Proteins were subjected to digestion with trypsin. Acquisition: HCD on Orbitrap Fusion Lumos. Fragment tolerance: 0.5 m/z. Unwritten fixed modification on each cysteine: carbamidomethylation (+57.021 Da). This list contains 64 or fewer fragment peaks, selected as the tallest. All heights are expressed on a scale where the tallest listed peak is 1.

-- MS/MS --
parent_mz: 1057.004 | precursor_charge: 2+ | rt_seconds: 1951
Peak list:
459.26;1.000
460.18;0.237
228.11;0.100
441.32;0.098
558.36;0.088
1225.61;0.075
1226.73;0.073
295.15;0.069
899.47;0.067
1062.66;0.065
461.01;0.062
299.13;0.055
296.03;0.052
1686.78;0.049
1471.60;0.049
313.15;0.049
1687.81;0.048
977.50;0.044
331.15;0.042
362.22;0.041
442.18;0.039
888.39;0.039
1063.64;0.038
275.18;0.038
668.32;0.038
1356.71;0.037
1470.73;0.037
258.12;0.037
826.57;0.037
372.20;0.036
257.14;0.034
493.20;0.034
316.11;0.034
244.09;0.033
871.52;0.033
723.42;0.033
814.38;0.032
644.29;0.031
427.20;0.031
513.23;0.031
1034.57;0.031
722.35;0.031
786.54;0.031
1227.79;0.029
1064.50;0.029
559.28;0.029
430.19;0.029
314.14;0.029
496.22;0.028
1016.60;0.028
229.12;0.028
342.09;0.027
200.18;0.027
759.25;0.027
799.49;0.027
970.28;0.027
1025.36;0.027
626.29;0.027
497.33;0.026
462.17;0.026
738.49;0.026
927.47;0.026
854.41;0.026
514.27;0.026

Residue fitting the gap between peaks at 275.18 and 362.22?
They sit 87.04 apart, and that matches serine (S) (residue mass 87.03).

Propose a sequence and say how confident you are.
INAQSENMYYNNLVPSQK (0.99)

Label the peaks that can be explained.
200.18 a2, 228.11 b2, 257.14 y2-H2O, 258.12 y2-NH3, 275.18 y2, 299.13 b3, 362.22 y3, 427.20 b4, 441.32 y4-H2O, 459.26 y4, 460.18 y4 M+1, 496.22 b5-H2O, 514.27 b5, 558.36 y5, 559.28 y5 M+1, 626.29 b6-NH3, 888.39 b8, 899.47 y8, 1034.57 b9-NH3, 1062.66 y9, 1063.64 y9 M+1, 1225.61 y10, 1356.71 y11, 1470.73 y12, 1686.78 y14, 1687.81 y14 M+1